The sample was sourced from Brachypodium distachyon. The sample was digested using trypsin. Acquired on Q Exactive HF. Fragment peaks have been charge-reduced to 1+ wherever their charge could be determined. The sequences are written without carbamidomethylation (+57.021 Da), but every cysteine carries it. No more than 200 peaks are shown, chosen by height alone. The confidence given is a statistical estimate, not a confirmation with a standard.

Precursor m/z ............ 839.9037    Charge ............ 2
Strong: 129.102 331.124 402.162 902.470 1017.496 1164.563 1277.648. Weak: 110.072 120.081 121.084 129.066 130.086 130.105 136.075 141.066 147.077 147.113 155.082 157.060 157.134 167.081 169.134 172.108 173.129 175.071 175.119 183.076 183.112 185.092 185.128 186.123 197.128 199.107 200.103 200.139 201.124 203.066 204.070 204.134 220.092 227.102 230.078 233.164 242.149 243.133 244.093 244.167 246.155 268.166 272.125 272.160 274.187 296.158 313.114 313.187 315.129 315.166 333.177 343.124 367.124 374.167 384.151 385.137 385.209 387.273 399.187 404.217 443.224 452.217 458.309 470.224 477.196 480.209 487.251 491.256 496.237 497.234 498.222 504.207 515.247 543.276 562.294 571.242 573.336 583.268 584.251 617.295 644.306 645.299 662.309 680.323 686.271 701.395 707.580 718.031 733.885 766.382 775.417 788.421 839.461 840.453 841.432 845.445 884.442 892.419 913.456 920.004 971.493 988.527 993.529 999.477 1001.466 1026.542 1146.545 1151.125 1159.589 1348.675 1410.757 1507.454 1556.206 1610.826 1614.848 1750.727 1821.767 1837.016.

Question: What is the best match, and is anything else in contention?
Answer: SDQALFN[Deamidated]GGSQDALVR 0.99

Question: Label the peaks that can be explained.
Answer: y11 at 1164.563; y10 at 1017.496; b4 at 402.162; y9 at 902.470; b3 at 331.124; y12 at 1277.648; y4 at 458.309; b5 at 515.247; y1 at 175.119; y8 at 845.445; imm. F at 120.081; b2 at 203.066; a5 at 487.251; y13 at 1348.675; b5-H2O at 497.234; b4-H2O at 384.151; QA internal at 200.103; y11-H2O at 1146.545; DQ internal at 244.093; y10-H2O at 999.477; b4-NH3 at 385.137; a4 at 374.167; y2 at 274.187; QAL internal at 313.187; DQA internal at 315.129; y7 at 788.421; AL internal at 185.128; b6 at 662.309; b5-NH3 at 498.222; y3 at 387.273; b3-H2O at 313.114; y5 at 573.336; a2 at 175.071; AL-CO internal at 157.134; y6 at 701.395; QA-CO internal at 172.108; b6-H2O at 644.306; imm. F isotope at 121.084; N[Deamidated]GG internal at 230.078; b2 isotope at 204.070; y9-NH3^2 at 443.224

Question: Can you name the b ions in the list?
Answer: b2, b3, b4, b5 and b6.

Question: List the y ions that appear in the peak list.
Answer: y1, y2, y3, y4, y5, y6, y7, y8, y9, y10, y11, y12 and y13.